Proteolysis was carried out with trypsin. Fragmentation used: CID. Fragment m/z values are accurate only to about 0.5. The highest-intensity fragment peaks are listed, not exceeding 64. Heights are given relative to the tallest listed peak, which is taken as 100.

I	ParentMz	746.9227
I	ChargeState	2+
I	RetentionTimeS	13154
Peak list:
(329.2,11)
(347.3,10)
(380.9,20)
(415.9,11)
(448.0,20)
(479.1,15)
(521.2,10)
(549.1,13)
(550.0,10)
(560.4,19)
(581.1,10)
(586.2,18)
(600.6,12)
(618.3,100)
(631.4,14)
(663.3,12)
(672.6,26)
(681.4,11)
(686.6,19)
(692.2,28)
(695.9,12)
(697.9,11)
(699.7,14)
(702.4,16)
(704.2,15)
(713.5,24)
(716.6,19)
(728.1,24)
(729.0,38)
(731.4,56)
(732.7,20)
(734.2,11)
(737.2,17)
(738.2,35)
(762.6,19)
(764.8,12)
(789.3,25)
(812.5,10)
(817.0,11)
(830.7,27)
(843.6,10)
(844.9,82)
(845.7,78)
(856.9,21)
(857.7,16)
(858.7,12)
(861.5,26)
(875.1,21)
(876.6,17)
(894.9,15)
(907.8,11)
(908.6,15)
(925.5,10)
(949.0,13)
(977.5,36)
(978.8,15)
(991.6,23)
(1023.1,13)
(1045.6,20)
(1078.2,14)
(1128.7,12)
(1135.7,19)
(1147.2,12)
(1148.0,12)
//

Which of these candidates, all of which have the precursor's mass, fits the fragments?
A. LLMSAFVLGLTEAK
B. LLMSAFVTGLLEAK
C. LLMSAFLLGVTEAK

A, LLMSAFVLGLTEAK. Ion types: b and y; matched: 12 for A, 8 for B and 8 for C.

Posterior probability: 99%
Assignments: 347.3 [y3] | 618.3 [y6] | 731.4 [y7] | 415.9 [y8++] | 977.5 [y9] | 1135.7 [y11] | 663.3 [b6] | 762.6 [b7] | 1045.6 [b10] | 329.2 [y3-H2O] | 812.5 [y8-H2O] | 1128.7 [b11-H2O] | 738.2 [parent-H2O++]